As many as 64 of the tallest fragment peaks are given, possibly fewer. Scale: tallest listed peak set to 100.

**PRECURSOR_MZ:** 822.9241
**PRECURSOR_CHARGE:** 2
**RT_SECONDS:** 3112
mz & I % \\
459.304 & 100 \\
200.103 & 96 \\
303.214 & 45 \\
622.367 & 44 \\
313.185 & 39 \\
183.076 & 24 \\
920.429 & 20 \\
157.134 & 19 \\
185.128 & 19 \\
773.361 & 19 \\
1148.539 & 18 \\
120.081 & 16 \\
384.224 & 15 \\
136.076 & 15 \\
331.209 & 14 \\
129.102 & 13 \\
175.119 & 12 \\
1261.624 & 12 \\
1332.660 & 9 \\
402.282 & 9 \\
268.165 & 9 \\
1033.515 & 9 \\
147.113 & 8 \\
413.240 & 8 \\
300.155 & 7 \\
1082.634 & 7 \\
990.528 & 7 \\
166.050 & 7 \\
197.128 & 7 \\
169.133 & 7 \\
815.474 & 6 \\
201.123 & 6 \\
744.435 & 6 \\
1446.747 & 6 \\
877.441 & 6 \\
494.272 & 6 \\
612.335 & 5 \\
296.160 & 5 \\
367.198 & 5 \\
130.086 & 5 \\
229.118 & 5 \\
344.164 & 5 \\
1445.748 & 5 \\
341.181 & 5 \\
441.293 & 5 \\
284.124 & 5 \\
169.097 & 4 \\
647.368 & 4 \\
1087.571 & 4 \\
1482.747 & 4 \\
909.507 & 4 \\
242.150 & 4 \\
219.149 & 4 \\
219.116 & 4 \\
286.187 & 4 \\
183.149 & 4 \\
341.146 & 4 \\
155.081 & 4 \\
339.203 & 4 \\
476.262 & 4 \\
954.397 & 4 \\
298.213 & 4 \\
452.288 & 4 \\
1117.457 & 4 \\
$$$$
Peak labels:
| m/z | ion |
|---|---|
| 147.113 | y(1) |
| 303.214 | y(2) |
| 402.282 | y(3) |
| 459.304 | y(4) |
| 622.367 | y(5) |
| 773.361 | y(6) |
| 920.429 | y(7) |
| 1033.515 | y(8) |
| 1148.539 | y(9) |
| 1261.624 | y(10) |
| 1332.660 | y(11) |
| 1445.748 | y(12) |
| 200.103 | b(2) |
| 313.185 | b(3) |
| 384.224 | b(4) |
| 612.335 | b(6) |
| 129.102 | y(1)-H2O |
| 130.086 | y(1)-NH3 |
| 286.187 | y(2)-NH3 |
| 441.293 | y(4)-H2O |
| 183.076 | b(2)-NH3 |
| 296.160 | b(3)-NH3 |
| 367.198 | b(4)-NH3 |
| 157.134 | internal-LA-CO |
| 185.128 | internal-LA |
| 201.123 | internal-LD-CO |
| 229.118 | internal-LD |
| 242.150 | internal-QL |
| 298.213 | internal-LAL |
| 300.155 | internal-ALD |
| 413.240 | internal-LALD |
| 476.262 | internal-YGVR |
| 120.081 | F immonium |
| 136.076 | Y immonium |
| 1446.747 | y(12) 13C |
Putative IDs:
1. AQLALDIFC[Trioxidation]YGVRK - 0.90
Modifications: trioxidation on C9
Elemental formula: C73H117N19O22S
Calculated mass: 1643.8341 Da
Precursor mass error: -0.3 ppm
Share of listed intensity explained: 79%
Bond coverage: 12 of 13
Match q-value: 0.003
From protein: Acetate kinase (ackA, O52594)
Protein positions: 298-311
Order not shown by the fragments: A1-Q2

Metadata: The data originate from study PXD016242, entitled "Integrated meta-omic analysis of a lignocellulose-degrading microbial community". Conditions of this sample: organism: SEM1b microbial consortium (Ruminiclostridium thermocellum, Coprothermobacter proteolyticus, Methanothermobacter thermautotrophicus and others); material: cells from culture; medium: spruce cellulose medium; time: 23 h. Digestion enzyme: trypsin. Spectra from Q Exactive, fragmentation method HCD.